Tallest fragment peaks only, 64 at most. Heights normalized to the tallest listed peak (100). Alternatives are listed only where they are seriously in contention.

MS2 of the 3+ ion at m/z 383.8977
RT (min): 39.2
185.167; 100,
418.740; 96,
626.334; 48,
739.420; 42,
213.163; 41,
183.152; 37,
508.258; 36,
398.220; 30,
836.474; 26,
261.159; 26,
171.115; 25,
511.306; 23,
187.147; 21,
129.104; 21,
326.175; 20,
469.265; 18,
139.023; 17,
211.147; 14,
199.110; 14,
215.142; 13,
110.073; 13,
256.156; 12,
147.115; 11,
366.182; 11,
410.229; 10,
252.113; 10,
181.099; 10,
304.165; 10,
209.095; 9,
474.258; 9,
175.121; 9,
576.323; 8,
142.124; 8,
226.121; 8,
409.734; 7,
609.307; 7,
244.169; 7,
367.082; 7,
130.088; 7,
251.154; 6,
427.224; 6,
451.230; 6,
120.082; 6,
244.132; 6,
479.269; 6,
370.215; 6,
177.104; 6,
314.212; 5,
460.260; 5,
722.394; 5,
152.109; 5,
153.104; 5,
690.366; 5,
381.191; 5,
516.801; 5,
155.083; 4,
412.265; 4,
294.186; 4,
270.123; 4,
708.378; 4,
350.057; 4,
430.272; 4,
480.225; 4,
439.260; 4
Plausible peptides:
- VLTPLDIHNK	0.99
Modifications: none
Precursor error: +13.8 ppm
Explained intensity: 82%
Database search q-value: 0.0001
Measured neutral mass: 1148.671 Da
Order not shown by the fragments: V1-L2
Marked peaks:
185.167; 100 "a2",
418.740; 96 "y7^2",
626.334; 48 "y5",
739.420; 42 "y6",
213.163; 41 "b2",
183.152; 37 "int PL-28",
508.258; 36 "?",
398.220; 30 "y3",
836.474; 26 "y7",
261.159; 26 "y2",
171.115; 25 "int TP-28",
511.306; 23 "y4",
187.147; 21 "int LT-28",
129.104; 21 "y1-18",
326.175; 20 "int PLD",
469.265; 18 "y8^2",
139.023; 17 "?",
211.147; 14 "int PL",
199.110; 14 "int TP",
215.142; 13 "int LT",
110.073; 13 "immonium H",
256.156; 12 "y4^2",
147.115; 11 "y1",
366.182; 11 "int DIH",
410.229; 10 "y7-17^2",
252.113; 10 "int HN",
181.099; 10 "int TP-18",
304.165; 10 "?",
209.095; 9 "?",
474.258; 9 "?",
175.121; 9 "?",
576.323; 8 "int PLDIH",
142.124; 8 "?",
226.121; 8 "?",
409.734; 7 "y7-18^2",
609.307; 7 "y5-17",
244.169; 7 "?",
367.082; 7 "?",
130.088; 7 "y1-17",
251.154; 6 "int IH",
427.224; 6 "int TPLD",
451.230; 6 "?",
120.082; 6 "?",
244.132; 6 "y2-17",
479.269; 6 "int LDIH",
370.215; 6 "y6^2",
177.104; 6 "?",
314.212; 5 "b3",
460.260; 5 "y8-18^2",
722.394; 5 "y6-17",
152.109; 5 "?",
153.104; 5 "?",
690.366; 5 "int PLDIHN",
381.191; 5 "y3-17",
516.801; 5 "y9-18^2",
155.083; 4 "?",
412.265; 4 "?",
294.186; 4 "?",
270.123; 4 "?",
708.378; 4 "?",
350.057; 4 "?",
430.272; 4 "?",
480.225; 4 "int DIHN",
439.260; 4 "int PLDI"

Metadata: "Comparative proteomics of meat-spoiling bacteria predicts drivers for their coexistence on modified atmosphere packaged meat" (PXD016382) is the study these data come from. Sample details: material: bacterial cells; medium: meat simulation medium; time: exponential growth phase. Protease used: trypsin. Recorded with HCD fragmentation (instrument: Q Exactive HF-X).